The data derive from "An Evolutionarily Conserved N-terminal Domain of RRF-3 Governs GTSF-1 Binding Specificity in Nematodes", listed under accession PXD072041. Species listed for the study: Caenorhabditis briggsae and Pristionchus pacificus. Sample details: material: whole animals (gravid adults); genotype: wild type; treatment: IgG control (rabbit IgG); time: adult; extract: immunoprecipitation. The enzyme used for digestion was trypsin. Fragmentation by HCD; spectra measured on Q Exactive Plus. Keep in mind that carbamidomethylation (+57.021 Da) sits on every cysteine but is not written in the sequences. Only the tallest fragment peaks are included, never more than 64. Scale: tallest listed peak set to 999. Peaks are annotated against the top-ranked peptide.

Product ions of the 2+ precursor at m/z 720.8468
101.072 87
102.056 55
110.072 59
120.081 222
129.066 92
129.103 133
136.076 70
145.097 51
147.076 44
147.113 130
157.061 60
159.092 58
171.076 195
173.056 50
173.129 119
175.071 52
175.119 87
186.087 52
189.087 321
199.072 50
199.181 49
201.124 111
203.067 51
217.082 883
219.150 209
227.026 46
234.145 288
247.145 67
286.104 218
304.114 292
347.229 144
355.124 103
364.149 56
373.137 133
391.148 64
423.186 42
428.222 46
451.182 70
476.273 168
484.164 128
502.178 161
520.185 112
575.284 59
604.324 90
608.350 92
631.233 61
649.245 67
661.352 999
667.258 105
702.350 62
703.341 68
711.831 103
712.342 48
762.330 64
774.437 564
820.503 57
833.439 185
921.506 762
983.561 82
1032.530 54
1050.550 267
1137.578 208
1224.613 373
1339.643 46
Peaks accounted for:
101.072 immonium Q
102.056 immonium E
120.081 immonium F
129.103 y1-H2O
147.076 SS-CO internal
147.113 y1
157.061 SS-H2O internal
173.129 LS-CO internal
175.071 SS internal
186.087 GQ internal
189.087 a2
199.072 b2-H2O
201.124 LS internal
203.067 DS internal
217.082 b2
234.145 y2
286.104 b3-H2O
304.114 b3
347.229 y3
364.149 SEF internal
373.137 b4-H2O
391.148 b4
451.182 SSEF internal
476.273 y4
502.178 b5-H2O
520.185 b5
604.324 y5
649.245 b6-H2O
661.352 y6
667.258 b6
712.342 precursor-NH3++
762.330 b7-H2O
774.437 y7
921.506 y8
1032.530 y9-H2O
1050.550 y9
1137.578 y10
1224.613 y11
1339.643 y12
Best hit: TDSSEFLGQELSK
Confidence: 0.99
Could also be: none
Modified residues: none; Calculated monoisotopic mass: 1439.6780 Da; Protein match: Ubiquitin carboxyl-terminal hydrolase 7 (WBGene00203250, A0A2A6BMF9); Residues whose order the peaks leave open: none